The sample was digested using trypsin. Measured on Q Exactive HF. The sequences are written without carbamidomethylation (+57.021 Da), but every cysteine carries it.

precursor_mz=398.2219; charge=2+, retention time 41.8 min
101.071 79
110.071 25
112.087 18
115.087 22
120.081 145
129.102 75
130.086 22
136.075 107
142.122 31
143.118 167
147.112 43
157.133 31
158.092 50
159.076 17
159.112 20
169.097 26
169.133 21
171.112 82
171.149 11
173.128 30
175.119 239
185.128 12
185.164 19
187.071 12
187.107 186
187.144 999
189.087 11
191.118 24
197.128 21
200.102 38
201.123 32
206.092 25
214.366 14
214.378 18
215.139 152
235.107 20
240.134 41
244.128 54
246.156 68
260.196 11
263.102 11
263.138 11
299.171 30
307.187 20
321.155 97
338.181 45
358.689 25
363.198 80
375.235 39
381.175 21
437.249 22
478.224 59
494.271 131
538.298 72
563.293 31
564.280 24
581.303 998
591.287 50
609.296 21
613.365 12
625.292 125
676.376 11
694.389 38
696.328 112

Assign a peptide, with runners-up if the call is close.
TLSGVYR, high

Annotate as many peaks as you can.
y1+	175.119
y2+	338.181
y3+	437.249
y4+	494.271
y5+	581.303
y6+	694.389
b2+	215.139
y1-NH3+	158.092
y2-NH3+	321.155
y5-H2O+	563.293
y5-NH3+	564.280
y6-H2O+	676.376
b2-H2O+	197.128
a2+	187.144
int(LS-CO)	173.128
int(LS)	201.123
int(SGV)	244.128
int(VY)	263.138
immonium R-NH3	112.087
immonium Y	136.075

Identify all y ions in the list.
y1, y2, y3, y4, y5 and y6.

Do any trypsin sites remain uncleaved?
No site was missed.

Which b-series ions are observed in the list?
b2.